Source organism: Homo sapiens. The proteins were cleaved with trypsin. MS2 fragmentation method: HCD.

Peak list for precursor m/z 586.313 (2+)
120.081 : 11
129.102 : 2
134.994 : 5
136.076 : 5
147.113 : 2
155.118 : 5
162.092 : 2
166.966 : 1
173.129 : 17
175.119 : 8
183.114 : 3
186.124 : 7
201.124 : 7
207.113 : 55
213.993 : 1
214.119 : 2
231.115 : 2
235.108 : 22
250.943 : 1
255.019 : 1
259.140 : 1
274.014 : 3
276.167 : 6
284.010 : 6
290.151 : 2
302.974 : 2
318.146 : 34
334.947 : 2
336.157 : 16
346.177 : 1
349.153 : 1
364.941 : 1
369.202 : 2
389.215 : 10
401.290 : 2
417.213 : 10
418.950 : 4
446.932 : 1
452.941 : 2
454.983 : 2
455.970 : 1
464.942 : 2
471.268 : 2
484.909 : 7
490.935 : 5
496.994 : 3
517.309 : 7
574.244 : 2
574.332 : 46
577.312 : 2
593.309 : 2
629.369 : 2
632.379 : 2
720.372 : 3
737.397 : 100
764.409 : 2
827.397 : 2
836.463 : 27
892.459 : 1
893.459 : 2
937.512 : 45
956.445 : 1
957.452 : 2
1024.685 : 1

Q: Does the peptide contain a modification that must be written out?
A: None to report.

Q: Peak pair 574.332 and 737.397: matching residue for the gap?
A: The gap amounts to 163.065; the matching residue is tyrosine (Y) at residue mass 163.063.

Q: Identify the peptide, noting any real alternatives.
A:
  SFTVYGQLTR, 99%

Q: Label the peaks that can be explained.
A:
175.119: y1
276.167: y2
517.309: y4
574.332: y5
737.397: y6
369.202: y6^2
836.463: y7
937.512: y8
235.108: b2
336.157: b3
259.140: y2-17
720.372: y6-17
318.146: b3-18
417.213: b4-18
207.113: a2
173.129: internal TV-28
183.114: internal TV-18
201.124: internal TV
349.153: internal YGQ
120.081: Imm-F
136.076: Imm-Y